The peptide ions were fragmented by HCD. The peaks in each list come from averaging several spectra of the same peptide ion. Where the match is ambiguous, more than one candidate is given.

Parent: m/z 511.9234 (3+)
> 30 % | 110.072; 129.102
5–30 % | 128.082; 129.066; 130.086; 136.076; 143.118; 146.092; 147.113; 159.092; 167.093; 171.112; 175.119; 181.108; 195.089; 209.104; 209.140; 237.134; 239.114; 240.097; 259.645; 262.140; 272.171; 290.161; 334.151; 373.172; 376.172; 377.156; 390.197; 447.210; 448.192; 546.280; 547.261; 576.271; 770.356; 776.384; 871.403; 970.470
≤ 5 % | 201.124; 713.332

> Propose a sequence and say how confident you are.
QQHAVVTGHWQDK
How sure: confident, 99%

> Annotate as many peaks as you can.
y1 147.113; y2 262.140; y3 390.197; y4 576.271; y5 713.332; y6 770.356; y7 871.403; y8 970.470; y1-H2O 129.102; y1-NH3 130.086; y3-NH3 373.172; b2-H2O 239.114; b2-NH3 240.097; b3-H2O 376.172; b3-NH3 377.156; b4-H2O 447.210; b4-NH3 448.192; b5-H2O 546.280; b5-NH3 547.261; internal AV-CO 143.118; internal GH-CO 167.093; internal AV 171.112; internal HA-CO 181.108; internal GH 195.089; internal VT 201.124; internal HA 209.104; immonium H 110.072; immonium W 159.092